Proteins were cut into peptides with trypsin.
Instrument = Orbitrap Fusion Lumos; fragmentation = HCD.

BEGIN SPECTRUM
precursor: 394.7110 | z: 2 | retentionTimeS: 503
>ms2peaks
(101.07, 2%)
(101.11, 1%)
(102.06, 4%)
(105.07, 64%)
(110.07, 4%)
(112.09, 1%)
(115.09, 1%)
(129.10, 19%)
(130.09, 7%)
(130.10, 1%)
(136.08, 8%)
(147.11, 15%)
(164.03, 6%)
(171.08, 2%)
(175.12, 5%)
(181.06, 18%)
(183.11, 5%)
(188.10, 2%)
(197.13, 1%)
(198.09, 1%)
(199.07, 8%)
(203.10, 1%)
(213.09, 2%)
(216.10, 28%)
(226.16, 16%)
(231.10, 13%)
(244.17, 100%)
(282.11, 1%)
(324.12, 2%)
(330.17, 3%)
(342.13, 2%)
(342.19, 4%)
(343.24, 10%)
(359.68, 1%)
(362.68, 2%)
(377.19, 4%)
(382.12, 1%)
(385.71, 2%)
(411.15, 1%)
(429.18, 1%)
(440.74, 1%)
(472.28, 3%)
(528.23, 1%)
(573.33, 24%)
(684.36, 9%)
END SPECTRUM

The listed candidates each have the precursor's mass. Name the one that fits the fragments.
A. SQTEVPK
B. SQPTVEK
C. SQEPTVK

A: SQTEVPK. Matching b and y ions: 6 for A, 3 for B and 3 for C.

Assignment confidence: confident
Annotated peaks: 147.11 y1, 244.17 y2, 343.24 y3, 472.28 y4, 573.33 y5, 216.10 b2, 129.10 y1-H2O, 130.09 y1-NH3, 226.16 y2-H2O, 684.36 y6-NH3, 342.19 y6-H2O++, 198.09 b2-H2O, 199.07 b2-NH3, 528.23 b5-NH3, 188.10 a2, 385.71 prec-H2O++, 197.13 internal VP, 203.10 internal TE-CO, 213.09 internal TE-H2O, 231.10 internal TE, 330.17 internal TEV, 101.07 Imm-Q, 101.11 Imm-K, 102.06 Imm-E